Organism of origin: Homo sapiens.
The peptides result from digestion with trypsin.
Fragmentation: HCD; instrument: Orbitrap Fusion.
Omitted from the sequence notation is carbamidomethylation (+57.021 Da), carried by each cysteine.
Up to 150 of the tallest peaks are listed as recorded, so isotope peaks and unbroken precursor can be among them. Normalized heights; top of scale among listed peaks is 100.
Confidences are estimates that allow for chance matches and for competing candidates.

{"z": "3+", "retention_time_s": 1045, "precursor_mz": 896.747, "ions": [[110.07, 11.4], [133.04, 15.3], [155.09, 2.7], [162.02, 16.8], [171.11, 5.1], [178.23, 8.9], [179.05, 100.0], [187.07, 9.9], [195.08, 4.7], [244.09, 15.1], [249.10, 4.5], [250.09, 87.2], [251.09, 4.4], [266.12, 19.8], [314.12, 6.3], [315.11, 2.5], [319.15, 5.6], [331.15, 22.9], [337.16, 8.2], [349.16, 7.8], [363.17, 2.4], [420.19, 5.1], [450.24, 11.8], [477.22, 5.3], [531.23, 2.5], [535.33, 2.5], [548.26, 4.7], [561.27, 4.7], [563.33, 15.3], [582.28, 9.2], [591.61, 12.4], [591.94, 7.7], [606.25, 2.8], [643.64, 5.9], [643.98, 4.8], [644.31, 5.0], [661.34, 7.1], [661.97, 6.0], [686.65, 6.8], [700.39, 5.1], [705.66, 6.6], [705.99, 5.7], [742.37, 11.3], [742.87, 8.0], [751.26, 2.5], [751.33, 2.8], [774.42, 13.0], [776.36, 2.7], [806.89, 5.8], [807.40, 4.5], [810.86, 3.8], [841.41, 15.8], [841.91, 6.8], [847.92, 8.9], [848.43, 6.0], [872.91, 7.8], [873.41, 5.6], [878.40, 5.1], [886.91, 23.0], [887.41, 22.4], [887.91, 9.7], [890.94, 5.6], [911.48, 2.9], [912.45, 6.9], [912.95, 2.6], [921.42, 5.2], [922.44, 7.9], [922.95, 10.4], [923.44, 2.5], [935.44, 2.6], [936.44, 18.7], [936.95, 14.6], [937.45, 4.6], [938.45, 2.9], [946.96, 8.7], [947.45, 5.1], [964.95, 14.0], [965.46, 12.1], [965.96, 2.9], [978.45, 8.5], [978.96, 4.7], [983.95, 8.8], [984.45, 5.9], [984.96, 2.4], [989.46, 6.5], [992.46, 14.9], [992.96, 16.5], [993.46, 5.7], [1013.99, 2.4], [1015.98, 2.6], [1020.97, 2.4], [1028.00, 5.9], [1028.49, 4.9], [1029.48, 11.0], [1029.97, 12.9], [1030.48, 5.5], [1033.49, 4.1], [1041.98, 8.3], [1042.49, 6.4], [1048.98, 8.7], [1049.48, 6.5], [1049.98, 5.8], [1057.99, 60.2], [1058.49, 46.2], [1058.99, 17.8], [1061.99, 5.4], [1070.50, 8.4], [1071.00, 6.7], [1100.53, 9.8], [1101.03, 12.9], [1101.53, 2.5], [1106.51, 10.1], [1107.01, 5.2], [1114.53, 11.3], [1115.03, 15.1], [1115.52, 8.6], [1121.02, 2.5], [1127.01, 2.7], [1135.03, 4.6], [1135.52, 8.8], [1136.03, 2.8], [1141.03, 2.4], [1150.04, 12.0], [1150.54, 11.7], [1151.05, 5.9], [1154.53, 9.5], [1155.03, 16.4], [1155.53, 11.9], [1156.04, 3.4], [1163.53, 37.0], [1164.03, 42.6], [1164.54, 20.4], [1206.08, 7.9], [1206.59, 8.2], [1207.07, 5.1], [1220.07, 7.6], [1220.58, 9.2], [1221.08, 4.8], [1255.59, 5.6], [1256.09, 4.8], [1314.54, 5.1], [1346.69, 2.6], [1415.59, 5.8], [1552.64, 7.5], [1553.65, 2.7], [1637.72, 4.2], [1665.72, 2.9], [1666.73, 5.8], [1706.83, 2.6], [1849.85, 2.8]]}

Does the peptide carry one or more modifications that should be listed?
The answer is no.

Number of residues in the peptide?
24 residues in total.

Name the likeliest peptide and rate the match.
NPHQALLHTANRPEDECVGEGLAC
Certainty: 99%
Could also be: none in contention

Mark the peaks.
imm(H) = 110.07, imm(C(cam)) = 133.04, int. GL = 171.11, y1 = 179.05, int. GE = 187.07, b2-NH3 = 195.08, int. GEG = 244.09, y2 = 250.09, y2+i = 251.09, int. HQ = 266.12, b3-H2O = 331.15, int. HQA = 337.16, b3 = 349.16, y3 = 363.17, y4 = 420.19, int. HQAL = 450.24, b4 = 477.22, b5-NH3 = 531.23, b5 = 548.26, y6 = 606.25, b6 = 661.34, b7 = 774.42, b15²⁺ = 847.92, b15²⁺+i = 848.43, b8 = 911.48, b16²⁺ = 912.45, b16²⁺+i = 912.95, b17-NH3²⁺ = 983.95, b17-NH3²⁺+i = 984.45, b17-NH3²⁺+2i = 984.96, b17²⁺ = 992.46, b17²⁺+i = 992.96, b17²⁺+2i = 993.46, b18²⁺ = 1041.98, b18²⁺+i = 1042.49, b19-NH3²⁺ = 1061.99, b19²⁺ = 1070.50, b19²⁺+i = 1071.00, y20²⁺ = 1106.51, y20²⁺+i = 1107.01, b20²⁺ = 1135.03, b20²⁺+i = 1135.52, b20²⁺+2i = 1136.03, b21-H2O²⁺ = 1154.53, b21-NH3²⁺ = 1155.03, b21-NH3²⁺+i = 1155.53, b21-NH3²⁺+2i = 1156.04, b21²⁺ = 1163.53, b21²⁺+i = 1164.03, b21²⁺+2i = 1164.54, b22²⁺ = 1220.07, b22²⁺+i = 1220.58, b22²⁺+2i = 1221.08, b23²⁺ = 1255.59, b23²⁺+i = 1256.09

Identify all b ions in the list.
b3, b4, b5, b6, b7, b8, b15, b16, b17, b18, b19, b20, b21, b22 and b23.

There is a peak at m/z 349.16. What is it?
The ion observed at m/z 349.16 is b3. It represents the first 3 residues (NPH), charge 1+.